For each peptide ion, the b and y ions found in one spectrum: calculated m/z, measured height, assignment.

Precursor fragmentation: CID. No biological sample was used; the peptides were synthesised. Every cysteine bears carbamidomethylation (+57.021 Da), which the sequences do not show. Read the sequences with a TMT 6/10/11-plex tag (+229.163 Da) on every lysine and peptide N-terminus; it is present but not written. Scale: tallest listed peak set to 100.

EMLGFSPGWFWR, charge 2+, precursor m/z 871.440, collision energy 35
<pre>
359.213 53.0 [b(1)+]
361.198 8.0 [y(2)+]
424.714 3.0 [y(6)++]
490.253 71.0 [b(2)+]
508.267 8.0 [y(3)+]
541.764 2.0 [y(8)++]
570.275 1.0 [y(9)++]
603.337 52.0 [b(3)+]
626.817 2.0 [y(10)++]
660.359 53.0 [b(4)+]
692.337 5.0 [y(11)++]
694.346 10.0 [y(4)+]
751.367 11.0 [y(5)+]
807.427 74.0 [b(5)+]
848.420 68.0 [y(6)+]
894.459 67.0 [b(6)+]
935.452 42.0 [y(7)+]
991.512 4.0 [b(7)+]
1048.533 16.0 [b(8)+]
1082.521 29.0 [y(8)+]
1139.542 100.0 [y(9)+]
1234.613 22.0 [b(9)+]
1252.626 44.0 [y(10)+]
1381.681 21.0 [b(10)+]
1383.667 40.0 [y(11)+]
1567.760 12.0 [b(11)+]
</pre>

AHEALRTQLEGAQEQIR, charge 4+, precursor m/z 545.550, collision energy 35
<pre>
175.119 7.0 [y(1)+]
219.637 3.0 [b(2)++]
273.156 1.0 [y(4)++]
284.158 8.0 [b(3)++]
288.203 8.0 [y(2)+]
301.207 1.0 [b(1)+]
319.677 8.0 [b(4)++]
337.185 10.0 [y(5)++]
372.704 3.0 [y(6)++]
376.219 3.0 [b(5)++]
379.551 11.0 [b(8)+++]
401.214 3.0 [y(7)++]
416.262 25.0 [y(3)+]
417.245 27.0 [b(9)+++]
438.266 11.0 [b(2)+]
454.269 8.0 [b(6)++]
460.260 68.0 [b(10)+++]
465.736 1.0 [y(8)++]
479.267 88.0 [b(11)+++]
502.946 35.0 [b(12)+++]
504.793 4.0 [b(7)++]
522.278 4.0 [y(9)++]
567.309 2.0 [b(3)+]
568.822 21.0 [b(8)++]
581.311 5.0 [y(15)+++]
586.307 2.0 [y(10)++]
588.646 14.0 [b(14)+++]
625.364 37.0 [b(9)++]
631.332 6.0 [b(15)+++]
636.831 2.0 [y(11)++]
638.346 2.0 [b(4)+]
669.027 4.0 [b(16)+++]
673.363 45.0 [y(5)+]
689.886 70.0 [b(10)++]
714.881 3.0 [y(12)++]
718.396 100.0 [b(11)++]
744.400 10.0 [y(6)+]
753.915 61.0 [b(12)++]
771.423 6.0 [y(13)++]
801.421 24.0 [y(7)+]
806.942 8.0 [y(14)++]
817.944 15.0 [b(13)++]
871.463 4.0 [y(15)++]
882.466 3.0 [b(14)++]
930.464 4.0 [y(8)+]
946.495 4.0 [b(15)++]
</pre>

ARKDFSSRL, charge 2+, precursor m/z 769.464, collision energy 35
<pre>
457.308 4.0 [b(2)+]
462.267 1.0 [y(4)+]
465.300 6.0 [b(4)++]
538.834 1.0 [b(5)++]
609.336 67.0 [y(5)+]
619.364 2.0 [y(8)++]
625.867 4.0 [b(7)++]
703.917 100.0 [b(8)++]
724.362 4.0 [y(6)+]
814.566 2.0 [b(3)+]
929.593 79.0 [b(4)+]
1076.662 1.0 [b(5)+]
1081.620 3.0 [y(7)+]
1250.726 2.0 [b(7)+]
</pre>

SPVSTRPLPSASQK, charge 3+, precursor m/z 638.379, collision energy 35
<pre>
317.202 18.0 [b(1)+]
376.276 7.0 [y(1)+]
414.255 1.0 [b(2)+]
423.748 10.0 [y(6)++]
429.256 23.0 [b(6)++]
504.334 5.0 [y(2)+]
513.323 8.0 [b(3)+]
528.816 2.0 [y(8)++]
534.324 4.0 [b(8)++]
582.851 2.0 [b(9)++]
591.366 8.0 [y(3)+]
600.355 5.0 [b(4)+]
606.867 2.0 [y(9)++]
626.367 4.0 [b(10)++]
657.391 3.0 [y(10)++]
662.403 7.0 [y(4)+]
700.907 2.0 [y(11)++]
701.403 6.0 [b(5)+]
705.401 1.0 [b(12)++]
749.435 4.0 [y(5)+]
750.441 3.0 [y(12)++]
769.430 5.0 [b(13)++]
798.967 100.0 [y(13)++]
846.488 20.0 [y(6)+]
857.504 2.0 [b(6)+]
1056.625 15.0 [y(8)+]
</pre>

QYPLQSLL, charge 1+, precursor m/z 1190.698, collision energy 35
<pre>
358.229 13.0 [b(1)+]
521.292 66.0 [b(2)+]
618.345 5.0 [b(3)+]
670.413 13.0 [y(6)+]
731.429 28.0 [b(4)+]
833.477 28.0 [y(7)+]
859.488 72.0 [b(5)+]
946.520 61.0 [b(6)+]
1059.604 100.0 [b(7)+]
</pre>

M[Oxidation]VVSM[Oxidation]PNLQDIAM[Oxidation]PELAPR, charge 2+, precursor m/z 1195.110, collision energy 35
<pre>
575.342 25.0 [b(3)+]
682.388 75.0 [y(6)+]
809.410 50.0 [b(5)+]
900.461 25.0 [y(8)+]
1013.545 75.0 [y(9)+]
1376.675 50.0 [b(10)+]
1580.810 100.0 [y(14)+]
1707.832 25.0 [b(13)+]
1814.878 25.0 [y(16)+]
</pre>

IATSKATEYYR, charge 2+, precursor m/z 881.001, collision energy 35
<pre>
338.182 1.0 [y(2)+]
343.254 23.0 [b(1)+]
414.291 21.0 [b(2)+]
480.318 11.0 [b(5)++]
501.246 66.0 [y(3)+]
515.339 19.0 [b(3)+]
515.837 3.0 [b(6)++]
566.361 11.0 [b(7)++]
580.319 9.0 [y(7)++]
602.371 13.0 [b(4)+]
623.835 15.0 [y(8)++]
630.288 42.0 [y(4)+]
630.882 10.0 [b(8)++]
674.359 13.0 [y(9)++]
709.878 29.0 [y(10)++]
712.414 25.0 [b(9)++]
731.336 18.0 [y(5)+]
793.945 76.0 [b(10)++]
802.373 92.0 [y(6)+]
959.629 14.0 [b(5)+]
1030.666 15.0 [b(6)+]
1131.714 11.0 [b(7)+]
1159.631 12.0 [y(7)+]
1246.663 39.0 [y(8)+]
1260.756 96.0 [b(8)+]
1347.711 61.0 [y(9)+]
1418.748 100.0 [y(10)+]
1423.820 17.0 [b(9)+]
1586.883 54.0 [b(10)+]
</pre>